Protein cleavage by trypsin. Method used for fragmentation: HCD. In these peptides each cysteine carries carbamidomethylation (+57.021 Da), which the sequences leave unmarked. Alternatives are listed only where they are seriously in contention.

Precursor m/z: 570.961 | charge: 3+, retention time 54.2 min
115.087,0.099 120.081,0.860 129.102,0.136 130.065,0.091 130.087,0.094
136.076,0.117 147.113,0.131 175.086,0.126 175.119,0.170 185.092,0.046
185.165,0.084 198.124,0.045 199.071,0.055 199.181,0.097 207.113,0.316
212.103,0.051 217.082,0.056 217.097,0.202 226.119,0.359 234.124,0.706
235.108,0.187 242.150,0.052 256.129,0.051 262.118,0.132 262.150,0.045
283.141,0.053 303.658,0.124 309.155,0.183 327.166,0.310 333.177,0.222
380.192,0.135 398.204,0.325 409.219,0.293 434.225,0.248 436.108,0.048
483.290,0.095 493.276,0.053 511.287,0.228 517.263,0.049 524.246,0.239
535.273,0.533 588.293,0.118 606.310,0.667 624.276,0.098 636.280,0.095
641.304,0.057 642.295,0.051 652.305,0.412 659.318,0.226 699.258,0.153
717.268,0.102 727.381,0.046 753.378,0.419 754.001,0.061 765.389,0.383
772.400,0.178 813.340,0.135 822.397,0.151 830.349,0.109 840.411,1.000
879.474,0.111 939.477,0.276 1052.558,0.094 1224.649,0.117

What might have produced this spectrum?
NFPQTALVSFATTGEK (near certain, 99%)

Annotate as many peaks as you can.
120.081 (imm(F)) | 129.102 (y1-H2O) | 130.087 (y1-NH3) | 147.113 (y1) | 198.124 (int(PQ-CO)) | 207.113 (int(SF-CO)) | 217.097 (int(SF-H2O)) | 226.119 (int(PQ)) | 234.124 (a2) | 235.108 (int(SF)) | 262.118 (b2) | 303.658 (y6++) | 309.155 (int(PQT-H2O)) | 327.166 (int(PQT)) | 333.177 (y3) | 398.204 (int(PQTA)) | 434.225 (y4) | 511.287 (int(PQTAL)) | 517.263 (y5-H2O) | 535.273 (y5) | 588.293 (y6-H2O) | 606.310 (y6) | 641.304 (b6-H2O) | 642.295 (b6-NH3) | 659.318 (b6) | 753.378 (y7) | 772.400 (b7) | 822.397 (y8-H2O) | 840.411 (y8) | 939.477 (y9) | 1052.558 (y10) | 1224.649 (y12)
Looks chimeric with: QQSEEDLLLQDFSR (3+), giving 175.119 (y1) | 262.150 (y2) | 409.219 (y3) | 524.246 (y4) | 652.305 (y5) | 717.268 (b6) | 765.389 (y6) | 830.349 (b7)